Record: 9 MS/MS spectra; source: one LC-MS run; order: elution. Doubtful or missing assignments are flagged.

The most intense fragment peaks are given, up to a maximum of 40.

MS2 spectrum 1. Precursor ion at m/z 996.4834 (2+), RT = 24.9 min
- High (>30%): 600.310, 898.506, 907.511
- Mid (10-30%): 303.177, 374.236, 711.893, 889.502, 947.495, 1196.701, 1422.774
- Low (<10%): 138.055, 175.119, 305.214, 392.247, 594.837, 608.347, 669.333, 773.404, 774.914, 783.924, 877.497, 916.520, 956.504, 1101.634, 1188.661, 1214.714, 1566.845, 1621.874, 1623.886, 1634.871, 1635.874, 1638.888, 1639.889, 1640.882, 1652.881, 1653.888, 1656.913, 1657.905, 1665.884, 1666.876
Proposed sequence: [TMTpro]-S[Phospho]PHSK[TMTpro]S[Phospho]PAEQR - 0.99
Fragment assignments: 175.119 y1, 303.177 y2, 600.310 y5, 669.333 y6-H3PO4, 1101.634 y7-H3PO4, 1188.661 y8-H3PO4, 594.837 y8-H3PO4^2, 1422.774 y10-H3PO4, 711.893 y10-H3PO4^2, 608.347 b3-H3PO4, 947.495 precursor-H3PO4^2, 305.214 intact tag

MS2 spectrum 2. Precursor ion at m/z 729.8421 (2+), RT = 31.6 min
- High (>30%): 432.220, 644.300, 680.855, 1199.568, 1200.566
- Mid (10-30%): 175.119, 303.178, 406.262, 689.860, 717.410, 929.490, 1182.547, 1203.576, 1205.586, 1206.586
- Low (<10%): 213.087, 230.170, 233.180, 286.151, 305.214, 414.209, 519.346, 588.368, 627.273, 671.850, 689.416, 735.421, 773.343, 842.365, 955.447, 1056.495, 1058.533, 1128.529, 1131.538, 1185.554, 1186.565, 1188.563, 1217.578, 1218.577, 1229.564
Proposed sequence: [TMTpro]-TIS[Phospho]EPDEQR - 0.99
Fragment assignments: 175.119 y1, 303.178 y2, 432.220 y3, 644.300 y5, 773.343 y6, 406.262 b1, 519.346 b2, 286.151 y2-NH3, 414.209 y3-H2O, 627.273 y5-NH3, 842.365 y7-H3PO4, 955.447 y8-H3PO4, 588.368 b3-H3PO4, 717.410 b4-H3PO4, 929.490 b6-H3PO4, 1058.533 b7-H3PO4, 680.855 precursor-H3PO4^2, 213.087 int PD, 305.214 intact tag

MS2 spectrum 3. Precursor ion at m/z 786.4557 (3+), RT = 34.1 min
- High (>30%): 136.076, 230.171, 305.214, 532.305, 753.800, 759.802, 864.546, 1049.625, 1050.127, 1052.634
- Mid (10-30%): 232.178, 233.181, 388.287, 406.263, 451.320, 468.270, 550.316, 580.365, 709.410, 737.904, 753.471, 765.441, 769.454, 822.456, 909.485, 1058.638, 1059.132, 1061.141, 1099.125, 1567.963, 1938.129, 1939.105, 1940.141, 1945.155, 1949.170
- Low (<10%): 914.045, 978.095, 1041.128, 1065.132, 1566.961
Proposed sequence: [TMTpro]-TGS[Phospho]PGK[TMTpro]K[TMTpro]EEK[TMTpro] - 0.99
Fragment assignments: 451.320 y1, 580.365 y2, 709.410 y3, 864.546 y7^2, 406.263 b1, 532.305 b3-H3PO4, 753.800 precursor-H3PO4^3, 305.214 intact tag

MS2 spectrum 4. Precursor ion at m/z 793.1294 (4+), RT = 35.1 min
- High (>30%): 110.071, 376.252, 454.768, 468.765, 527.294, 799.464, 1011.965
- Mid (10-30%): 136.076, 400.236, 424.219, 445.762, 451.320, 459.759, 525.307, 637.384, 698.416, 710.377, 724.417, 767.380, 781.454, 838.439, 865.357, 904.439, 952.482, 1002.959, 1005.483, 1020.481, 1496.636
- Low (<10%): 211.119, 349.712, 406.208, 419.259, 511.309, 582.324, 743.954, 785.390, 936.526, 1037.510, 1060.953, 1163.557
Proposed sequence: [TMTpro]-APPQTHLPSGASSGTGSASATHGGGS[Phospho]PPGTR - 0.90
Fragment assignments: 527.294 y5, 865.357 y9, 1060.953 y24^2, 376.252 b1, 698.416 b4, 799.464 b5, 936.526 b6, 468.765 b6^2, 525.307 b7^2, 767.380 y9-H3PO4, 904.439 y10-H3PO4, 1005.483 y11-H3PO4, 1163.557 y13-H3PO4, 1011.965 y24-H3PO4^2, 781.454 b5-H2O, 459.759 b6-H2O^2, 838.439 b15-H2O^2, 424.219 int PPQT, 110.071 Imm-H

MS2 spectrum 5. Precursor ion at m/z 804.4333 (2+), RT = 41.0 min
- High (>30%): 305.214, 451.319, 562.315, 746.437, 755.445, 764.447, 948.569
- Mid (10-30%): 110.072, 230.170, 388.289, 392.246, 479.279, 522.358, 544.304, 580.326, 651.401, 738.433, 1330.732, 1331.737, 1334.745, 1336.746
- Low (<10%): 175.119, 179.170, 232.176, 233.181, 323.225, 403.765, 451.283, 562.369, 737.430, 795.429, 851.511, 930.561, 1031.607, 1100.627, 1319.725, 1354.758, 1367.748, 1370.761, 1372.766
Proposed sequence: [TMTpro]-SST[Phospho]PLSEAK[TMTpro] - 0.99
Fragment assignments: 451.319 y1, 522.358 y2, 651.401 y3, 738.433 y4, 851.511 y5, 948.569 y6, 392.246 b1, 479.279 b2, 930.561 y6-H2O, 1031.607 y7-H3PO4, 562.315 b3-H3PO4, 451.283 a2, 755.445 precursor-H3PO4^2, 795.429 precursor-H2O^2, 305.214 intact tag

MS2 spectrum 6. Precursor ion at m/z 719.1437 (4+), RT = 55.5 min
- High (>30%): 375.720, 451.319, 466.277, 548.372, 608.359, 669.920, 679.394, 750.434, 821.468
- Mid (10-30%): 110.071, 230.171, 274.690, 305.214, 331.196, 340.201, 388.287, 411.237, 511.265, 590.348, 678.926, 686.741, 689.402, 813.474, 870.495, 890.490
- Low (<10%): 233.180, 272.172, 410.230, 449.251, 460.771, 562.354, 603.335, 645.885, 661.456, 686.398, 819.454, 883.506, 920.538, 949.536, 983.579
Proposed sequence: [TMTpro]-K[TMTpro]LAS[Phospho]QGDSISSQLGPIHPPPR - 0.80 / [TMTpro]-K[TMTpro]LASQGDS[Phospho]ISSQLGPIHPPPR - 0.05
Localization is not certain.
Fragment assignments, assuming the first: 272.172 y2, 466.277 y4, 603.335 y5, 813.474 y7, 870.495 y8, 983.579 y9, 449.251 y4-NH3, 645.885 b7-H3PO4^2, 689.402 b8-H3PO4^2, 110.071 Imm-H, 305.214 intact tag

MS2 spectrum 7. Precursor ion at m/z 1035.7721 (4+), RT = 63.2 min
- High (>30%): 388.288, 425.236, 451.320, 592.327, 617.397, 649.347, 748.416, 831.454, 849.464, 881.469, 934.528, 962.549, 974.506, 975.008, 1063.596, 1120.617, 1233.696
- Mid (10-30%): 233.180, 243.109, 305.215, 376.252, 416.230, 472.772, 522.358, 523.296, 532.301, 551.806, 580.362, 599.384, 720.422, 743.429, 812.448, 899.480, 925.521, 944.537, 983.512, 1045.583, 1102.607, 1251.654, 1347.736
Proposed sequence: [TMTpro]-ATDGVTLTGINQTGDQSLPSK[TMTpro]PSS[Phospho]VSS[Phospho]YEK[TMTpro] - 0.35 / [TMTpro]-ATDGVTLTGINQTGDQSLPSK[TMTpro]PS[Phospho]SVSS[Phospho]YEK[TMTpro] - 0.25 / [TMTpro]-ATDGVTLTGINQTGDQSLPS[Phospho]K[TMTpro]PSSVSS[Phospho]YEK[TMTpro] - 0.25
Localization is not certain.
Fragment assignments, assuming the first: 451.320 y1, 580.362 y2, 743.429 y3, 376.252 b1, 592.327 b3, 649.347 b4, 748.416 b5, 849.464 b6, 962.549 b7, 1063.596 b8, 1120.617 b9, 1233.696 b10, 1347.736 b11, 812.448 y4-H3PO4, 899.480 y5-H3PO4, 983.512 y12-H3PO4^2, 831.454 b6-H2O, 944.537 b7-H2O, 1045.583 b8-H2O, 1102.607 b9-H2O, 720.422 a5, 243.109 int NQ, 599.384 int PSK[TMTpro]-H2O, 617.397 int PSK[TMTpro], 305.215 intact tag

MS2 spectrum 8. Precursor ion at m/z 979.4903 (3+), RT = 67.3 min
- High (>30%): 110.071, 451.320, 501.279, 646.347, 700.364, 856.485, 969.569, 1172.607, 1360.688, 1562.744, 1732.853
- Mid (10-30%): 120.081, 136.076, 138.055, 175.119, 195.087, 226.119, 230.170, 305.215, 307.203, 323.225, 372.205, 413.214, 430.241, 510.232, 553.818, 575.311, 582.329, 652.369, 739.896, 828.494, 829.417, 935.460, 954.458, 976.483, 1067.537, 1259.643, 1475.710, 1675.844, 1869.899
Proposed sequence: [TMTpro]-S[Phospho]NSAPLIHGLSDTSPVFQAEAPSAR - 0.75 / [TMTpro]-SNS[Phospho]APLIHGLSDTSPVFQAEAPSAR - 0.25
Localization is not certain.
Fragment assignments, assuming the first: 175.119 y1, 430.241 y4, 501.279 y5, 829.417 y8, 976.483 y9, 1172.607 y11, 1259.643 y12, 1360.688 y13, 1475.710 y14, 1562.744 y15, 1675.844 y16, 1732.853 y17, 1869.899 y18, 935.460 y18^2, 954.458 b6, 1067.537 b7, 413.214 y4-NH3, 575.311 b3-H3PO4, 646.347 b4-H3PO4, 856.485 b6-H3PO4, 969.569 b7-H3PO4, 553.818 b8-H3PO4^2, 582.329 b9-H3PO4^2, 739.896 b12-H3PO4^2, 195.087 int HG, 110.071 Imm-H, 120.081 Imm-F, 305.215 intact tag

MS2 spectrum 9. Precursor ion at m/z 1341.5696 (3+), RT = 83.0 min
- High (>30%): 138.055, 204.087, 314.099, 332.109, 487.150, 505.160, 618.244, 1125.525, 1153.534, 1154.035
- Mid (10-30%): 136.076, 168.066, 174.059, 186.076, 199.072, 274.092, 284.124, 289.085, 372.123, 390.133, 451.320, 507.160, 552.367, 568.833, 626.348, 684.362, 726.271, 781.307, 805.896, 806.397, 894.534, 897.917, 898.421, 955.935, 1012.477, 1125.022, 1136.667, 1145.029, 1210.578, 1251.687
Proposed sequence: [Acetyl]-MDTDLYDEFGNYIGPELDS[Phospho]DEDDDELGRETK[TMTpro] - 0.99
Fragment assignments: 451.320 y1, 552.367 y2, 894.534 y5, 1136.667 y7, 568.833 y7^2, 1251.687 y8, 626.348 y8^2, 805.896 y11^2, 174.059 b1, 289.085 b2, 390.133 b3, 505.160 b4, 618.244 b5, 781.307 b6, 897.917 y13-H3PO4^2, 1125.022 y17-H3PO4^2, 1153.534 y18-H3PO4^2, 372.123 b3-H2O, 487.150 b4-H2O, 284.124 int GPE, 314.099 int DTD-H2O, 332.109 int DTD, 136.076 Imm-Y, 806.397 y11^2 M+1, 898.421 y13-H3PO4^2 M+1, 1125.525 y17-H3PO4^2 M+1, 1154.035 y18-H3PO4^2 M+1

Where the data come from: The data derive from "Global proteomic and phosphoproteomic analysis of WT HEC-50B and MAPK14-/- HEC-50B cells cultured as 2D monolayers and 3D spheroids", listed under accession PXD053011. The sample was sourced from Homo sapiens. The study asks how 3D spheroid culture, which mimics malignant peritoneal effusion, changes the proteome and phosphoproteome of high grade endometrial carcinoma cells, and whether the kinase MAPK14 (p38a) is needed for these changes. Wild type and MAPK14 knockout HEC-50B cells were grown as 2D monolayers or 3D spheroids for 12 days in biological triplicate, then TMTpro 16plex labelled and pooled. These runs are the phosphopeptide-enriched fractions of the pooled plex. Recorded for this sample: strain: HEC-50B; material: cells; time: 12 days culture; extract: phosphopeptides (Fe-NTA enrichment); mixed conditions: wild type and MAPK14 knockout, 2D monolayer and 3D spheroid; fraction: 2. The peptides result from digestion with trypsin. Fragment spectra were generated by HCD and measured on Orbitrap Exploris 480.